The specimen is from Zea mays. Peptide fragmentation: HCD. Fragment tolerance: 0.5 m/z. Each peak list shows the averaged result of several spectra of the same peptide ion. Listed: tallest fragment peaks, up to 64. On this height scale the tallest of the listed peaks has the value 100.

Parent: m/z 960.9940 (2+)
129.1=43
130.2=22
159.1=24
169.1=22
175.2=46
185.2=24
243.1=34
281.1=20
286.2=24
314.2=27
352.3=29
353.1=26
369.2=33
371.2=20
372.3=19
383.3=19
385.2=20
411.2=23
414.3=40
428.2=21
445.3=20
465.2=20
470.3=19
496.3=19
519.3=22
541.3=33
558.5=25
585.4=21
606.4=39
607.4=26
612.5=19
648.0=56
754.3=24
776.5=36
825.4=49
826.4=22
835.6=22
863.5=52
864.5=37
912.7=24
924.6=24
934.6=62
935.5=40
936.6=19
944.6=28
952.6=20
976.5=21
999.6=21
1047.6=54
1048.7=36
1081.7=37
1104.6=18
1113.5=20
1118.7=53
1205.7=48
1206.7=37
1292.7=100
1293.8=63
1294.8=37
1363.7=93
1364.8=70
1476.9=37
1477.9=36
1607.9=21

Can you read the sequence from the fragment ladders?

The precursor m/z of 960.9940 at charge 2+ translates to a neutral mass of 1919.973 Da.

y-ion series, C-terminus onward, starting at 19.018 (water plus a proton):
y1 175.2: +156.2 = R
y 519.3: +344.1 = residues left unassigned
y 606.4: +87.1 = S
y 776.5: +170.1 = a gap consistent with A + V, or G + L/I
y 863.5: +87.0 = S
y 934.6: +71.1 = A
y 1047.6: +113.0 = L/I
y 1118.7: +71.1 = A
y 1205.7: +87.0 = S
y 1292.7: +87.0 = S
y 1363.7: +71.0 = A
y 1476.9: +113.2 = L/I
y 1607.9: +131.0 = M
Going from the last y ion to the whole peptide (MH+): 313.1 = residues left unassigned

The b series goes from the N-terminus, and its starting value is a proton (1.007):
b 129.1: +128.1 = a gap consistent with K/Q, or A + G
b 243.1: +114.0 = N
b 314.2: +71.1 = A
b 445.3: +131.1 = M
b 558.5: +113.2 = L/I

That gives [128.1 Da]NAMLASSALAS[170.1 Da]S[344.1 Da]R; these steps do not settle the rest. Leu and Ile weigh the same, so both are written L.

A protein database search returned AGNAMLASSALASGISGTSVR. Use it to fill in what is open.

Gap 128.1 -> AG (128.059)
Gap 170.1 -> GI (170.106)
Gap 344.1 -> GTSV (344.170)
The peptide's calculated mass is 1919.973 Da.

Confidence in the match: 99%
Ions assigned:
129.1 → b2
175.2 → y1
243.1 → b3
286.2 → a4
314.2 → b4
428.2 → b5-NH3
445.3 → b5
519.3 → y5
541.3 → b6-NH3
558.5 → b6
606.4 → y6
776.5 → y8
863.5 → y9
864.5 → y9 iso1
934.6 → y10
935.5 → y10 iso1
1047.6 → y11
1048.7 → y11 iso1
1118.7 → y12
1205.7 → y13
1206.7 → y13 iso1
1292.7 → y14
1293.8 → y14 iso1
1363.7 → y15
1364.8 → y15 iso1
1476.9 → y16
1477.9 → y16 iso1
1607.9 → y17